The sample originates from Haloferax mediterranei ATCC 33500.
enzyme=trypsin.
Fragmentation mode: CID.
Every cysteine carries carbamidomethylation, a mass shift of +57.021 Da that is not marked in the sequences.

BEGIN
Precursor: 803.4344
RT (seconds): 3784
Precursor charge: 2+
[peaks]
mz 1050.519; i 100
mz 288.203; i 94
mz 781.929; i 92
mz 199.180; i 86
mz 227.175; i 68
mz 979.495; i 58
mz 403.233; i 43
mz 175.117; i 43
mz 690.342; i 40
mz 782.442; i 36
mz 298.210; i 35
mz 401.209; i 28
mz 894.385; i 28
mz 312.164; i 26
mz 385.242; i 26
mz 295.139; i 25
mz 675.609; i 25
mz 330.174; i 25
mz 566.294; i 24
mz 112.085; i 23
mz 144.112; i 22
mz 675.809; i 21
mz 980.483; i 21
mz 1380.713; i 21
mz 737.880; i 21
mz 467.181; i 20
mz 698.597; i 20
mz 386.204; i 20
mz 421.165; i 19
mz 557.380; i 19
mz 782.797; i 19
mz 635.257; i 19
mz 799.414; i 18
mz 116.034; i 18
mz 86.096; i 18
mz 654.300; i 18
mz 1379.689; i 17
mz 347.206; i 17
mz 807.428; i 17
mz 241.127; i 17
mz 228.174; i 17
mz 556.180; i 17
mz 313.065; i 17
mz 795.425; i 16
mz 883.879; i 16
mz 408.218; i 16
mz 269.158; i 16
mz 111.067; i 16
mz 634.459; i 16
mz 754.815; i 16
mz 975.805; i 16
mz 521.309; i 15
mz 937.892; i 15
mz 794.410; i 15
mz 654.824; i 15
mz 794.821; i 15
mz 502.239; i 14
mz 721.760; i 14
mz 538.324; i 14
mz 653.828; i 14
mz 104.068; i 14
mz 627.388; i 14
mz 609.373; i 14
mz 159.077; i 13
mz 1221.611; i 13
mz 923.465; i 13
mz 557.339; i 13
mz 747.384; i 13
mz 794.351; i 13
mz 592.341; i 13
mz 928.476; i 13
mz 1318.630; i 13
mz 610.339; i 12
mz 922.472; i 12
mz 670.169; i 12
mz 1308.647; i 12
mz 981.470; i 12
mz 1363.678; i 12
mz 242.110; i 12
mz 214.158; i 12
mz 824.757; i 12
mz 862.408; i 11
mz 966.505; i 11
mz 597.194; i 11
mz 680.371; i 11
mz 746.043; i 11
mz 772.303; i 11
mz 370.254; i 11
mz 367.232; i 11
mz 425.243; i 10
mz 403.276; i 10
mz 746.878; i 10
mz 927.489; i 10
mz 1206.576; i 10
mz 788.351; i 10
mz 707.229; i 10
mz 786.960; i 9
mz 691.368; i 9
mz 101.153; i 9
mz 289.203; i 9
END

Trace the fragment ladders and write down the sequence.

The precursor ion at m/z 803.4344 carries charge 2+, so its neutral mass is 1604.854 Da.

In the y series, reading runs from the C-terminus and begins at water plus a proton (19.018):
y1 175.117: +156.099 = R
y2 288.203: +113.086 = L/I
y3 403.233: +115.030 = D
y4 566.294: +163.061 = Y
y6 807.428: +241.134 = maybe L/I + Q; order not shown
y7 922.472: +115.044 = D
y8 979.495: +57.023 = G
y9 1050.519: +71.024 = A
y10 1221.611: +171.092 = K(+43.01)
y11 1308.647: +87.036 = S
y12 1379.689: +71.042 = A
From the last y ion to the intact peptide (MH+): 226.17 = perhaps L/I + L/I

Reading the b ions from the N-terminus, with a proton (1.007) as the start:
b2 227.175: +226.168 = perhaps L/I + L/I
b3 298.210: +71.035 = A
b4 385.242: +87.032 = S
b6 627.388: +242.146 = maybe E + L/I, or K + N; order not shown
b 927.489: +300.101 = residues left unassigned

b 927.489 plus y 807.428 differs from the neutral mass plus two protons by 128.05 = Q
b 927.489 plus y 566.294 differs from the neutral mass plus two protons by 113.09 = L/I

Combined: [226.168 Da]ASK(carb)AGDQLYDLR. These steps give only the mass of each gap. Leu and Ile weigh the same, so both are written L.

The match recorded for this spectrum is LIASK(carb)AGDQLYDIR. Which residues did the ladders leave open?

226.168 Da is LI, whose residues add up to 226.168.
Calculated mass 1604.852 Da; observed 1604.854 Da.

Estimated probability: 0.90
Ions assigned: 175.117 y1; 288.203 y2; 403.233 y3; 566.294 y4; 807.428 y6; 922.472 y7; 979.495 y8; 1050.519 y9; 1221.611 y10; 1308.647 y11; 654.824 y11²⁺; 1379.689 y12; 690.342 y12²⁺; 746.878 y13²⁺; 227.175 b2; 298.210 b3; 385.242 b4; 627.388 b6; 927.489 b9; 386.204 y3-NH3; 737.880 y13-H2O²⁺; 367.232 b4-H2O; 538.324 b5-H2O; 609.373 b6-H2O; 199.180 a2; 159.077 internal AS; 312.164 internal ASK(carb)-H2O; 330.174 internal ASK(carb); 86.096 imm L/I; 747.384 y13²⁺ iso1